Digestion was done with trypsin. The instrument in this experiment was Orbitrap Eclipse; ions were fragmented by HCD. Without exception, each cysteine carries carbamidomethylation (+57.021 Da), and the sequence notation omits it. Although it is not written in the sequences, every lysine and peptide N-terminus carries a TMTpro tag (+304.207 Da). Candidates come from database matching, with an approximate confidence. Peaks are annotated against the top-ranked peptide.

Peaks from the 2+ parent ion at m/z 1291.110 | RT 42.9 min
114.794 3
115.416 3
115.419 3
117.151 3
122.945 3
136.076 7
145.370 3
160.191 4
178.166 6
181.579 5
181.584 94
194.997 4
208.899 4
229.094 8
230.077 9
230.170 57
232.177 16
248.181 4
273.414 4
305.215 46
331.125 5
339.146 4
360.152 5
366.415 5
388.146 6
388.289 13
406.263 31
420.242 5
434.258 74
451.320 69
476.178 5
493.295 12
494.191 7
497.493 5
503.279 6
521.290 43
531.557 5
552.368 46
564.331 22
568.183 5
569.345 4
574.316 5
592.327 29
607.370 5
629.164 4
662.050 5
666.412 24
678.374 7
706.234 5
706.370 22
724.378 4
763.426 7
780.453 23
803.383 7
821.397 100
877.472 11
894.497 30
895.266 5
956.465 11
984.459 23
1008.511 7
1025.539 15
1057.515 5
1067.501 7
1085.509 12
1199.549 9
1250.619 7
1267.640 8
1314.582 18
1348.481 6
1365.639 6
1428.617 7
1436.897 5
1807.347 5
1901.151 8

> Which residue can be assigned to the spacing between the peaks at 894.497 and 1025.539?
Subtraction gives 131.042, which matches the residue mass of methionine (M) (131.040).

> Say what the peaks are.
136.076 imm Y
229.094 int(NN)
230.077 int(ND)
305.215 intact tag
331.125 int(TND)
388.146 int(SAND)
406.263 a1
434.258 b1
451.320 y1
493.295 a2
494.191 int(NDYT)
503.279 b2-18
521.290 b2
552.368 y2
564.331 a3
574.316 b3-18
592.327 b3
666.412 y3
678.374 a4
706.370 b4
763.426 y4-17
780.453 y4
803.383 b5-18
821.397 b5
877.472 y5-17
894.497 y5
956.465 a6
984.459 b6
1008.511 y6-17
1025.539 y6
1057.515 a7
1067.501 b7-18
1085.509 b7
1199.549 b8
1250.619 y8-17
1267.640 y8
1314.582 b9
1365.639 y9-17
1428.617 b10

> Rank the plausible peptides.
ESANDYTNDNQMNNNTK
Estimated probability: 99%

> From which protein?
PHAX domain-containing protein, putative (PF3D7_1021900, Q8IJI4), residues 275 to 291.

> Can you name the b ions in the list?
b1, b2, b3, b4, b5, b6, b7, b8, b9 and b10.

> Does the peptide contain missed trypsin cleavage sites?
None.

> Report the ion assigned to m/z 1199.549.
The ion observed at m/z 1199.549 is b8. It represents the first 8 residues (ESANDYTN), charge 1+.